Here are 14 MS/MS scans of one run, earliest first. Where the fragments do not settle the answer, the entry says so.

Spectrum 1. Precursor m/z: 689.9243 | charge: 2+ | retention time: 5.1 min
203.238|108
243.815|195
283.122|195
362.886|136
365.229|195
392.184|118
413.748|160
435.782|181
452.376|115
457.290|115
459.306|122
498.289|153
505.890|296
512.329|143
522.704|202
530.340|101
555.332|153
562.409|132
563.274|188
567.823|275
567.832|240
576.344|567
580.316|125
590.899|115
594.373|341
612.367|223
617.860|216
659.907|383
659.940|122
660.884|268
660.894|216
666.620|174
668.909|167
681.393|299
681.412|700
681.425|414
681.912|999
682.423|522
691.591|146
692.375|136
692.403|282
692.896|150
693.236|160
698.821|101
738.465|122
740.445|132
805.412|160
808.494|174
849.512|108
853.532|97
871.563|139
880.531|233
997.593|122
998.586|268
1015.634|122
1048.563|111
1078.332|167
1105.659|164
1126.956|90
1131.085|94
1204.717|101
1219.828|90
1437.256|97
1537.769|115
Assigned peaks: 459.306 = y4; 530.340 = y5; 435.782 = y8(2+); 576.344 = y11(2+); 365.229 = b3; 849.512 = b8; 1105.659 = b11; 1204.717 = b12; 740.445 = y7-17; 853.532 = y8-17; 997.593 = y10-17; 567.832 = y11-17(2+); 681.412 = precursor-17(2+); 681.912 = precursor-17(2+) iso1
Top candidate: KVHGSLARAGKVR
Confidence: 0.99
Modifications: none
Chemical formula: C59H107N23O15
Monoisotopic mass: 1377.8317 Da
From protein: Ubiquitin-like FUBI-ribosomal protein eS30 fusion protein (Fau, P62862)

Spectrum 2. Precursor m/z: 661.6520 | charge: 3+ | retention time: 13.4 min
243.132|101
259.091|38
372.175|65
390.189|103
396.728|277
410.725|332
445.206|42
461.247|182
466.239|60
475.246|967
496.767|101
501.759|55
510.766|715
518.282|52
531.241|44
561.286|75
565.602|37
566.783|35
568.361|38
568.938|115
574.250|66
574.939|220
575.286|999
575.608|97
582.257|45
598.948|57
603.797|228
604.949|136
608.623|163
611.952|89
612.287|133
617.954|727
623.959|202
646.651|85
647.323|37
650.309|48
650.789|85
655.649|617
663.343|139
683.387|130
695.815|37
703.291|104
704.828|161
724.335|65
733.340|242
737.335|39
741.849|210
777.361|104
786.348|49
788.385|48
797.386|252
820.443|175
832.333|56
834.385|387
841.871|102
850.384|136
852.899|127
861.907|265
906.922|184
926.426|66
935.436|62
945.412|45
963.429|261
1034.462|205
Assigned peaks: 390.189 = y3; 518.282 = y4; 777.361 = y7; 834.385 = y8; 963.429 = y9; 1034.462 = y10; 582.257 = y11(2+); 650.789 = y12(2+); 786.348 = y14(2+); 850.384 = y15(2+); 906.922 = y16(2+); 604.949 = y16(3+); 568.361 = b5; 683.387 = b6; 820.443 = b7; 410.725 = b7(2+); 475.246 = b8(2+); 510.766 = b9(2+); 575.286 = b10(2+); 603.797 = b11(2+); 704.828 = b13(2+); 733.340 = b14(2+); 797.386 = b15(2+); 861.907 = b16(2+); 926.426 = b17(2+); 243.132 = y2-18; 372.175 = y3-18; 945.412 = y9-18; 841.871 = y15-17(2+); 466.239 = b8-18(2+); 501.759 = b9-18(2+); 695.815 = b13-18(2+); 724.335 = b14-18(2+); 788.385 = b15-18(2+); 852.899 = b16-18(2+); 655.649 = precursor-18(3+); 259.091 = EE internal
Top candidate: GLLQRDHEAEGDSGKEEL
Confidence: 0.99
Modifications: none
Chemical formula: C81H131N25O33
Monoisotopic mass: 1981.9341 Da
From protein: Endoplasmic reticulum resident protein 27 (Erp27, Q9D8U3)

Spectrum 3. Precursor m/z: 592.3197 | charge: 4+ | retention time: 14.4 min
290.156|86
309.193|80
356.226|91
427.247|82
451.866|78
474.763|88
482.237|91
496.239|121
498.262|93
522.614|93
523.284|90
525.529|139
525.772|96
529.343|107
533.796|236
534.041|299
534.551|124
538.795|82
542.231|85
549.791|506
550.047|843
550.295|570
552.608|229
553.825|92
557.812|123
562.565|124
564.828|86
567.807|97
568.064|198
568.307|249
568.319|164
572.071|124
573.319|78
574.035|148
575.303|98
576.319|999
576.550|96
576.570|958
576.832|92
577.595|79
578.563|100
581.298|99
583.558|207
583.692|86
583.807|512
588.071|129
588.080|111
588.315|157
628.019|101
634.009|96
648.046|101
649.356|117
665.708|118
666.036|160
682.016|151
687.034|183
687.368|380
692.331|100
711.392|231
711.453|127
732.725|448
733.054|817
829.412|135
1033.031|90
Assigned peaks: 711.453 = y6; 356.226 = y6(2+); 687.368 = y11(2+); 687.034 = y17(3+); 732.725 = y18(3+); 549.791 = y18(4+); 552.608 = b14(3+); 290.156 = b3-18; 576.319 = precursor-64(4+); 588.071 = precursor-17(4+); 550.047 = y18(4+) iso1; 550.295 = y18(4+) iso2; 576.570 = precursor-64(4+) iso1; 733.054 = y18(3+) iso1
Top candidate: GLHNVRQTSM[Oxidation]FPRDPKRLTP
Confidence: 0.60

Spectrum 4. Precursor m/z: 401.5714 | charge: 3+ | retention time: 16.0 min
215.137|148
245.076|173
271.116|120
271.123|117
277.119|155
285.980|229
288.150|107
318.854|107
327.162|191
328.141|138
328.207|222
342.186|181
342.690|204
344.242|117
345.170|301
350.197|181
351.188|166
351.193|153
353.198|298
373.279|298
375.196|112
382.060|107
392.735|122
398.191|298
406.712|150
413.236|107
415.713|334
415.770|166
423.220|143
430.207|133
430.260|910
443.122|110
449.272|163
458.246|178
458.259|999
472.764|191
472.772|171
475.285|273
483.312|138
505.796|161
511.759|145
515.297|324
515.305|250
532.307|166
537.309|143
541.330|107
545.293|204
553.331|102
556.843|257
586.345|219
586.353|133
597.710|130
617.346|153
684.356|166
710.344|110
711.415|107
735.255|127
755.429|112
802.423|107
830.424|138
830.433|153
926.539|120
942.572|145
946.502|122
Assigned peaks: 373.279 = y3; 617.346 = y5; 288.150 = b2; 345.170 = b3; 458.259 = b4; 586.353 = b5; 351.193 = b6(2+); 830.424 = b7; 415.713 = b7(2+); 449.272 = y8-18(2+); 271.123 = b2-17; 327.162 = b3-18; 328.141 = b3-17; 684.356 = b6-17; 342.186 = b6-18(2+); 406.712 = b7-18(2+); 430.260 = a4; 802.423 = a7
Top candidate: MRGLKDELLK
Confidence: 0.99
Modifications: none
Chemical formula: C52H95N15O15S
Monoisotopic mass: 1201.6853 Da
From protein: Switch-associated protein 70 (Swap70, Q6A028)

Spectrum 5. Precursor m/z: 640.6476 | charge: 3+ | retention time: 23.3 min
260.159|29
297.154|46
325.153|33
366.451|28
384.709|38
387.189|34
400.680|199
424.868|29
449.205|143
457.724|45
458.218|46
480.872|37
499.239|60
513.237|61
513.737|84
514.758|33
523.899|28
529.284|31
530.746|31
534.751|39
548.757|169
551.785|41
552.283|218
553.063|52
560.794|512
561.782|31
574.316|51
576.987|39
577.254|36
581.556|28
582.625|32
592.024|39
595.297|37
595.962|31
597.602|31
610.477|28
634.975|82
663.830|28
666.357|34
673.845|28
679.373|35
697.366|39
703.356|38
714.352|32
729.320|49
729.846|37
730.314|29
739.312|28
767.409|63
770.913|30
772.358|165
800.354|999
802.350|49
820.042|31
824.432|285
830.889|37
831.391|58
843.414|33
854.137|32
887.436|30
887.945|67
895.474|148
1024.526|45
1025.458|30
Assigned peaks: 260.159 = y2; 666.357 = y5; 767.409 = y6; 824.432 = y7; 895.474 = y8; 560.794 = y10(2+); 729.320 = b7; 800.354 = b8; 400.680 = b8(2+); 449.205 = b9(2+); 1025.458 = b10; 513.237 = b10(2+); 548.757 = b11(2+); 577.254 = b12(2+); 830.889 = b16(2+); 887.436 = b17(2+); 551.785 = y10-18(2+); 552.283 = y10-17(2+); 843.414 = y16-18(2+); 772.358 = a8; 634.975 = precursor-17(3+); 297.154 = APQ internal; 831.391 = b16(2+) iso1
Top candidate: SERDSPGAPQAGTMKFLQ
Confidence: 0.99
Modifications: none
Chemical formula: C81H130N24O28S
Monoisotopic mass: 1918.9207 Da
From protein: Glutamate-rich protein 5 (Erich5, Q8K0S2)

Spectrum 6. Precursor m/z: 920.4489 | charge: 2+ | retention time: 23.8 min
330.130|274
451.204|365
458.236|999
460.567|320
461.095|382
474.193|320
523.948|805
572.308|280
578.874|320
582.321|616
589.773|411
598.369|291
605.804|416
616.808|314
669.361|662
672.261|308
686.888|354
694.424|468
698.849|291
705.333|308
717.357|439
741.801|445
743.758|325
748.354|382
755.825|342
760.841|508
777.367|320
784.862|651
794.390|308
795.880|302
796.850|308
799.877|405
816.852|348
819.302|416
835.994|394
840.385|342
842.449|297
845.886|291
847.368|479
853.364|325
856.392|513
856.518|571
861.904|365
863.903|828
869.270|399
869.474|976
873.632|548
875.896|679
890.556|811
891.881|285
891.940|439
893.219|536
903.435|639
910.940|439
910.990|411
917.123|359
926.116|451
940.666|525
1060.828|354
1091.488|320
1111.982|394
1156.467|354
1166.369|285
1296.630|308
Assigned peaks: 458.236 = y4; 717.357 = y7; 863.903 = y16(2+); 582.321 = b5; 669.361 = b6; 784.862 = b14(2+); 861.904 = b16(2+)
Top candidate: LPQKDSPNQDATSWGPV
Confidence: 0.90
Modifications: none
Chemical formula: C80H122N22O28
Monoisotopic mass: 1838.8799 Da
From protein: Fibroblast growth factor 21 (Fgf21, Q9JJN1)

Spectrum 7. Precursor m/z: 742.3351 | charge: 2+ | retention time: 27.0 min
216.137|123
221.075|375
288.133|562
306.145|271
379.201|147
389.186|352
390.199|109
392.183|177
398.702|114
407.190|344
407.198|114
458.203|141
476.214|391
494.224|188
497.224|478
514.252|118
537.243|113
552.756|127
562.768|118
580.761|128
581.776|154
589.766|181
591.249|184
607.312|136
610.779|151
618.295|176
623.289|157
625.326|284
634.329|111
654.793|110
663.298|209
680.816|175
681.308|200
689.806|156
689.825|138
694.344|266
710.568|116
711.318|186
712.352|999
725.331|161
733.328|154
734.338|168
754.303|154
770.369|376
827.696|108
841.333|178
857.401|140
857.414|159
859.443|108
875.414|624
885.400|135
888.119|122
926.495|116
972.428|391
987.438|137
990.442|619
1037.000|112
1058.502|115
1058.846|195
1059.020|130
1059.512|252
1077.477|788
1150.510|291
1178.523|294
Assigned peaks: 221.075 = y2; 497.224 = y4; 625.326 = y5; 712.352 = y6; 875.414 = y7; 990.442 = y8; 1077.477 = y9; 1178.523 = y10; 589.766 = y10(2+); 663.298 = y11(2+); 306.145 = b3; 407.190 = b4; 494.224 = b5; 987.438 = b9; 1150.510 = b10; 689.806 = b12(2+); 607.312 = y5-18; 694.344 = y6-18; 857.401 = y7-18; 972.428 = y8-18; 580.761 = y10-18(2+); 654.793 = y11-17(2+); 288.133 = b3-18; 389.186 = b4-18; 476.214 = b5-18; 591.249 = b6-18; 754.303 = b7-18; 841.333 = b8-18; 623.289 = b11-18(2+); 680.816 = b12-18(2+); 681.308 = b12-17(2+); 733.328 = precursor-18(2+); 392.183 = YLD internal
Top candidate: GTFTSDYSKYLDS
Confidence: 0.99
Modifications: none
Chemical formula: C66H94N14O25
Monoisotopic mass: 1482.6515 Da
From protein: Pro-glucagon (Gcg, P55095)

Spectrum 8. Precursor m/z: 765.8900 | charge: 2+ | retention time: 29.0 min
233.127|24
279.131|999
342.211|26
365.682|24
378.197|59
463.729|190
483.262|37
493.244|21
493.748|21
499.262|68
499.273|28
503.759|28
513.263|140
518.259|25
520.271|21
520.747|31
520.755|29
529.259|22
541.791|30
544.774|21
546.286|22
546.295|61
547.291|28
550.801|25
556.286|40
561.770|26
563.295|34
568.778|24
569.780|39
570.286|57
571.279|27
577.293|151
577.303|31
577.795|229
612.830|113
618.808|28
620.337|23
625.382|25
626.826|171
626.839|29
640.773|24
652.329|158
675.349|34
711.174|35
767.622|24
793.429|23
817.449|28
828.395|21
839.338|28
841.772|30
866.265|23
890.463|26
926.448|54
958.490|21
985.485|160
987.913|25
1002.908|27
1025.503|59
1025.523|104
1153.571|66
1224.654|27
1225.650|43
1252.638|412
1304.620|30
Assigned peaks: 279.131 = y2; 378.197 = y3; 546.295 = y5; 652.329 = y11(2+); 985.485 = b8; 493.244 = b8(2+); 1153.571 = b10; 577.293 = b10(2+); 1252.638 = b11; 626.826 = b11(2+); 675.349 = b12(2+); 568.778 = b10-17(2+); 493.748 = b8(2+) iso1
Top candidate: LNPNNREFPAVPY
Confidence: 0.90
Modifications: none
Chemical formula: C70H103N19O20
Monoisotopic mass: 1529.7627 Da

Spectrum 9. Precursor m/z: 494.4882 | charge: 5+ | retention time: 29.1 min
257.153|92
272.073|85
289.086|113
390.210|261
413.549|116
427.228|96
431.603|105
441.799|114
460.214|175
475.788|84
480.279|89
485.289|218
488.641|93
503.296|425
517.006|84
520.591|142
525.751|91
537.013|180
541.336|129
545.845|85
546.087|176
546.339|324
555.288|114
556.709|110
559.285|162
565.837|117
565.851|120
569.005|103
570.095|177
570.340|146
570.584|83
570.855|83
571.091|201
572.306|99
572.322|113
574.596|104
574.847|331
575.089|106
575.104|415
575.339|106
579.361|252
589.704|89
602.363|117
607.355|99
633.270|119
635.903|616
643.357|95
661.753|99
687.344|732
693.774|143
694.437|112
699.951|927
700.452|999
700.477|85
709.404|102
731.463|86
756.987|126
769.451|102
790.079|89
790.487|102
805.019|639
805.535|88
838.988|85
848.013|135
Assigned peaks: 390.210 = y4; 503.296 = y5; 602.363 = y6; 579.361 = y11(2+); 635.903 = y12(2+); 699.951 = y13(2+); 805.019 = y15(2+); 537.013 = y15(3+); 693.774 = y19(3+); 289.086 = b2; 633.270 = b5; 485.289 = y5-18; 460.214 = DTSR internal; 700.452 = y13(2+) iso1
Top candidate: [Acetyl]-MDTSRVQPIKLARVTKVLGRTG
Confidence: 0.90
Modifications: acetylation on the N-terminus
Chemical formula: C106H190N34O31S
Monoisotopic mass: 2467.4057 Da
From protein: Small ribosomal subunit protein eS28 (Rps28, P62858)

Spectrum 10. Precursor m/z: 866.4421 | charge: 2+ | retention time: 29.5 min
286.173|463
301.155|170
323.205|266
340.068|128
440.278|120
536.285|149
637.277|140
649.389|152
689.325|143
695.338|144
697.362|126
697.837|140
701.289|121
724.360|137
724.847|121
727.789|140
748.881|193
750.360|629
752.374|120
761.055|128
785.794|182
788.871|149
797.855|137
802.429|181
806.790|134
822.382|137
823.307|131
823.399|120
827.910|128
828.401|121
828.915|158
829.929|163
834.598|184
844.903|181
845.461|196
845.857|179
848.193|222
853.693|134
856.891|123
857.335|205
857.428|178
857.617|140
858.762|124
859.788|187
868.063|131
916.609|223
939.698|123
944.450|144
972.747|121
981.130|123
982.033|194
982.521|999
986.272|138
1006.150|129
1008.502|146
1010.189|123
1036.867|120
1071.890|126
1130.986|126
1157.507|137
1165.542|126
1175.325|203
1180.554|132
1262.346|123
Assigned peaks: 286.173 = y3; 982.521 = y10; 637.277 = b5; 750.360 = b6; 944.450 = b8; 828.915 = b15(2+); 857.428 = precursor-18(2+); 323.205 = PPK internal
Top candidate: [Acetyl]-SHPSWLPPKSTGEPLG
Confidence: 0.90
Modifications: acetylation on the N-terminus
Chemical formula: C79H118N20O24
Monoisotopic mass: 1730.8628 Da
From protein: Lipoma-preferred partner homolog (Lpp, Q8BFW7)

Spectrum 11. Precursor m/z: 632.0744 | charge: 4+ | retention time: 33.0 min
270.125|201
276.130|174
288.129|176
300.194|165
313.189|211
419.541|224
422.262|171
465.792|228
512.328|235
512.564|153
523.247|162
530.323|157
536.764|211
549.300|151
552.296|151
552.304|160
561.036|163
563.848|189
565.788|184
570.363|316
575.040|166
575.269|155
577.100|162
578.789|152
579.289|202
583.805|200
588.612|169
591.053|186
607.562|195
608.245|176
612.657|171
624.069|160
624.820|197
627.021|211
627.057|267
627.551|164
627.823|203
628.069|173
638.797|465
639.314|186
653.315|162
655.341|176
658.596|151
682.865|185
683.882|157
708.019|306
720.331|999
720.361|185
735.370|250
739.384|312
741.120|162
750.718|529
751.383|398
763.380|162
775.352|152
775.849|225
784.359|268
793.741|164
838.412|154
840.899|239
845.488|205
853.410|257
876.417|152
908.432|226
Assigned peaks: 552.296 = y4; 853.410 = y6; 638.797 = y11(2+); 720.331 = y12(2+); 784.359 = y13(2+); 523.247 = y13(3+); 840.899 = y14(2+); 876.417 = y15(2+); 708.019 = y18(3+); 750.718 = y19(3+); 276.130 = b2; 845.488 = b7; 751.383 = b19(3+); 775.352 = y13-18(2+); 775.849 = y13-17(2+); 627.823 = precursor-17(4+); 313.189 = AIQ internal; 628.069 = precursor-17(4+) iso1
Top candidate: FQKELKAIQYGASAHDWMFRV
Confidence: 0.99
Modifications: none
Chemical formula: C117H173N31O30S
Monoisotopic mass: 2524.2685 Da
From protein: Branched-chain-amino-acid aminotransferase, mitochondrial (Bcat2, O35855)

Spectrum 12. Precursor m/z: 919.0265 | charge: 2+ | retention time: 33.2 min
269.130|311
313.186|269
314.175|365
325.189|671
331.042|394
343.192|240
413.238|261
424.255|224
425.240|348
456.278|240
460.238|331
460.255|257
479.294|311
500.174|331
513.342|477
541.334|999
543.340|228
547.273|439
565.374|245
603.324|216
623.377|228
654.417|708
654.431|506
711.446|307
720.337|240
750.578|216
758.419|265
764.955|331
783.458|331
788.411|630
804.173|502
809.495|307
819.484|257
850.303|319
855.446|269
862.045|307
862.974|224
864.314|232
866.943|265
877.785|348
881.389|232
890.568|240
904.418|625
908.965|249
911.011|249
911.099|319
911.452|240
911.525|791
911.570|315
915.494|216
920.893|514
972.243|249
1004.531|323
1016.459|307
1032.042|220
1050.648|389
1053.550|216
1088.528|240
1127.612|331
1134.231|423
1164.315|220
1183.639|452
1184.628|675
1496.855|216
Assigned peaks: 460.238 = y4; 547.273 = y5; 788.411 = y7; 1183.639 = y11; 343.192 = b3; 541.334 = b5; 654.417 = b6; 711.446 = b7; 325.189 = b3-18; 424.255 = b4-18; 425.240 = b4-17; 513.342 = a5; 313.186 = PSK internal; 413.238 = VDVV internal
Top candidate: KVDVVLGPIQLQSPSKE
Confidence: 0.90
Modifications: none
Chemical formula: C82H141N21O26
Monoisotopic mass: 1836.0357 Da
From protein: Scavenger receptor cysteine-rich domain-containing protein DMBT1 (Dmbt1, Q60997)

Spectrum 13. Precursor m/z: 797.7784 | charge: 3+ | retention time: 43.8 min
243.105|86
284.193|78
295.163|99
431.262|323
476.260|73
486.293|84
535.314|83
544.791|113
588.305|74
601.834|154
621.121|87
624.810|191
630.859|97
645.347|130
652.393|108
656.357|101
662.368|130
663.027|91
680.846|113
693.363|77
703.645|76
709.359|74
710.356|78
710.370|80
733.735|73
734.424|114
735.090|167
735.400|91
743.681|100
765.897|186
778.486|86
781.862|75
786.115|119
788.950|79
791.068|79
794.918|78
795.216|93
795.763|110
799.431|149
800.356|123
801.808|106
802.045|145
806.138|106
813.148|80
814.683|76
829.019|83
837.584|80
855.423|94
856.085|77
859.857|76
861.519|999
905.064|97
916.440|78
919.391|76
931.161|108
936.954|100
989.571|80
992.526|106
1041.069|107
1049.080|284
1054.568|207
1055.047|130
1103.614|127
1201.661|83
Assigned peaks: 295.163 = y2; 861.519 = y7; 431.262 = y7(2+); 989.571 = y8; 1103.614 = y9; 1054.568 = y18(2+); 284.193 = b3; 544.791 = b10(2+); 1201.661 = b11; 765.897 = b14(2+); 992.526 = b18(2+); 1049.080 = b19(2+); 486.293 = y8-18(2+); 693.363 = b13-17(2+); 476.260 = PQIH internal
Top candidate: GLLPQIHEAEISNQPLSRLYL
Confidence: 0.90
Modifications: none
Chemical formula: C108H175N29O32
Monoisotopic mass: 2390.2958 Da
From protein: CUB and zona pellucida-like domain-containing protein 1 (Cuzd1, P70412)

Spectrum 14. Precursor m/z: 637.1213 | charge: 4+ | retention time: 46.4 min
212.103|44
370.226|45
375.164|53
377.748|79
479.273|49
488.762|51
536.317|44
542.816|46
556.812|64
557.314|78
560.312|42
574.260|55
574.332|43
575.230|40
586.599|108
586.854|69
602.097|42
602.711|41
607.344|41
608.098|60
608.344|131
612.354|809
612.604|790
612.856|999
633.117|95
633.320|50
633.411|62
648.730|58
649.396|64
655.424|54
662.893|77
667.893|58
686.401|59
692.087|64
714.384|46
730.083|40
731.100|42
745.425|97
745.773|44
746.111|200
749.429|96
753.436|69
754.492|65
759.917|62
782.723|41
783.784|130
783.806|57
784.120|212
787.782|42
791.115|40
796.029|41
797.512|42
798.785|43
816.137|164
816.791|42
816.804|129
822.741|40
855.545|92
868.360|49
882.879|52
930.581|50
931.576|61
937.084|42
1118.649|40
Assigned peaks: 930.581 = y9; 667.893 = y12(2+); 937.084 = y17(2+); 648.730 = y18(3+); 745.773 = y20(3+); 783.784 = y21(3+); 816.137 = y22(3+); 612.354 = y22(4+); 556.812 = b10(2+); 662.893 = b12(2+); 557.314 = b10(2+) iso1; 612.604 = y22(4+) iso1; 612.856 = y22(4+) iso2; 784.120 = y21(3+) iso1
Top candidate: VPNYQALLRGVLYQTVSRKVALG
Confidence: 0.90
Modifications: none
Chemical formula: C116H193N33O31
Monoisotopic mass: 2544.4540 Da
From protein: Collagen alpha-1(VI) chain (Col6a1, Q04857)

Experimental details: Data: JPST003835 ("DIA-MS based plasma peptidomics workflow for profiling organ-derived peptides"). The sample was taken from Mus musculus. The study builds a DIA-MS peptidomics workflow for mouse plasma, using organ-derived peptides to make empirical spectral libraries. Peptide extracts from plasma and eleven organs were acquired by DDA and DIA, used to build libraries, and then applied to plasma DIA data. Conditions of this sample: material: pancreas; extract: endogenous peptide extract. Enzyme field: none; sample not digested. Acquisition instrument: timsTOF HT.